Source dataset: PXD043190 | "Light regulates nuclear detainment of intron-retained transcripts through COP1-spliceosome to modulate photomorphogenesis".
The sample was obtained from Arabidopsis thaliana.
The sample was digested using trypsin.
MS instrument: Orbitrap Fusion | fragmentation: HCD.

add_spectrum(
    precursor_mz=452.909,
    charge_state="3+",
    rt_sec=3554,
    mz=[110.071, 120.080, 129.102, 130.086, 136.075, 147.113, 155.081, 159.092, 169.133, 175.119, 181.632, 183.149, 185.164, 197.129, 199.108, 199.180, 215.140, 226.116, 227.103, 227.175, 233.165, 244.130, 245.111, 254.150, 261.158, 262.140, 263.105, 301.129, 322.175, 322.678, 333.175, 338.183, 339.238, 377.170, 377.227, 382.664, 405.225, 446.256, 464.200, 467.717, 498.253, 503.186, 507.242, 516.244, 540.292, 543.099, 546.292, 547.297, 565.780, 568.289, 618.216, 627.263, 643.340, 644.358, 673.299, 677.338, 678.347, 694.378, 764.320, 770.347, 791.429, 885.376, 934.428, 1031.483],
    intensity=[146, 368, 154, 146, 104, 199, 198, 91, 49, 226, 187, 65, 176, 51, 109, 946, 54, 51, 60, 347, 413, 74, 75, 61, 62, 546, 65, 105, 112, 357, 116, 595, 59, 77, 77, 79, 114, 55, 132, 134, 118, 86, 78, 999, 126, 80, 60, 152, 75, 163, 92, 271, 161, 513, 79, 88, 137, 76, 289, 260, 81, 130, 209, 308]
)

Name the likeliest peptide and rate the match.
IIVPGIHYSDDK, 99%

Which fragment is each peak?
{"147.113": "y1", "262.140": "y2", "377.170": "y3", "464.200": "y4", "627.263": "y5", "764.320": "y6", "382.664": "y6++", "934.428": "y8", "467.717": "y8++", "1031.483": "y9", "516.244": "y9++", "565.780": "y10++", "227.175": "b2", "129.102": "y1-H2O", "130.086": "y1-NH3", "244.130": "y2-H2O", "245.111": "y2-NH3", "507.242": "y9-H2O++", "199.180": "a2", "155.081": "PG internal", "169.133": "VP-CO internal", "197.129": "VP internal", "254.150": "VPG internal", "301.129": "HY internal", "405.225": "PGIH internal", "503.186": "HYSD internal", "568.289": "PGIHY internal", "110.071": "imm. H", "136.075": "imm. Y"}

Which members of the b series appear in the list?
b2.